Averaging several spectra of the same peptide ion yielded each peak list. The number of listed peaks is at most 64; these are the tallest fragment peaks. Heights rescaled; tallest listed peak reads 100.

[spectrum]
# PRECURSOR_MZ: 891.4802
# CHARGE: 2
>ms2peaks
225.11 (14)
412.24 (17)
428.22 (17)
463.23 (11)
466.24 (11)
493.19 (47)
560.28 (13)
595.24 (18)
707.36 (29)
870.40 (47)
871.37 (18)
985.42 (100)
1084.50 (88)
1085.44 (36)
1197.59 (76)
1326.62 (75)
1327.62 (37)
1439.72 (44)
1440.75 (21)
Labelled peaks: 428.22 = a(4), 493.19 = y(5), 707.36 = y(7), 870.40 = y(8), 871.37 = y(8) isotope, 985.42 = y(9), 1084.50 = y(10), 1085.44 = y(10) isotope, 1197.59 = y(11), 1326.62 = y(12), 1327.62 = y(12) isotope, 1439.72 = y(13), 1440.75 = y(13) isotope
Top hit: QTLLELVDYITSATSK (prob. 0.99)
Mods: none

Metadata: Sample source (organism): Zea mays. Frag. method: HCD. Low-resolution MS/MS; allow 0.5 m/z on fragment masses.